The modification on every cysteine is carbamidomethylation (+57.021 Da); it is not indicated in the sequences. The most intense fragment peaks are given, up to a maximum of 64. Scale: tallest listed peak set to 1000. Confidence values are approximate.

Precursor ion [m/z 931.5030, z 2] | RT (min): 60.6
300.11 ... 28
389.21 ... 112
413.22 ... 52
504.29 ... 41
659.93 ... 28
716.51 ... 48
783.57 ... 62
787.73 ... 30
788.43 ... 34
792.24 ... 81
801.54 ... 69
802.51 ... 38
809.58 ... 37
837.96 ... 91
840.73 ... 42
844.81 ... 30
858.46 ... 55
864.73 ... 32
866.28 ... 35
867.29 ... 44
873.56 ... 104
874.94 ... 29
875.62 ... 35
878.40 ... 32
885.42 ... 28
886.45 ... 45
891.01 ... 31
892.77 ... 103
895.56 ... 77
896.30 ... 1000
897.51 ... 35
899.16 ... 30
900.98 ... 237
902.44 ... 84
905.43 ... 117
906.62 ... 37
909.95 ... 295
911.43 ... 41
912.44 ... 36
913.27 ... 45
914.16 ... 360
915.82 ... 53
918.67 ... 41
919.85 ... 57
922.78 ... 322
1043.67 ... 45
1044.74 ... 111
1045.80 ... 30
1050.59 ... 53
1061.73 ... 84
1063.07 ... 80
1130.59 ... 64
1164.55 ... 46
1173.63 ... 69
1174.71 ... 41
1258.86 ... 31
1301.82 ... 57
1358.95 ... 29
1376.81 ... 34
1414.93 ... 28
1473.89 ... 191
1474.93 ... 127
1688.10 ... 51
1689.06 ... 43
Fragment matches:
| m/z | ion |
|---|---|
| 389.21 | y3 +TLR |
| 504.29 | y4 +D |
| 875.62 | y8 |
| 1061.73 | y9 +W |
| 659.93 | y11++ +KE |
| 716.51 | y12++ +I |
| 809.58 | y14++ +SV |
| 1044.74 | b9 |
| 1358.95 | b12 +TGR |
| 1473.89 | b13 +D |
| 1688.10 | b15 +TL |
| 858.46 | y8-NH3 |
| 1043.67 | y9-H2O |
| 1173.63 | y10-NH3 |
| 1301.82 | y11-NH3 |
| 1414.93 | y12-NH3 |
| 413.22 | b4-H2O |
| 783.57 | b7-H2O |
| 922.78 | precursor-H2O++ |
| 1045.80 | b9 isotope |
| 1474.93 | b13 isotope |
| 1689.06 | b15 isotope |
Suggested sequence: IMSVIKEWGTGRDTLR
Probability correct: 99%
Mods: none; Molecular formula: C81H136N24O24S; Monoisotopic mass: 1860.9880 Da; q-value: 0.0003; Source protein: Sarcoplasmic/endoplasmic reticulum calcium ATPase 1 (Atp2a1, Q8R429); Location: 545-560; Measured neutral mass: 1860.991 Da; Residues whose order the peaks leave open: I1-M2, S3-V4, K6-E7, T10-R12, T14-L15

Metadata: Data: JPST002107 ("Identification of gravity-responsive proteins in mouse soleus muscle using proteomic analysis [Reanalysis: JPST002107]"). Sample: Mus musculus. The digesting enzyme was trypsin. MS/MS on LTQ Orbitrap Elite, fragmentation by CID. MS2 resolution: low (0.5 m/z tolerance).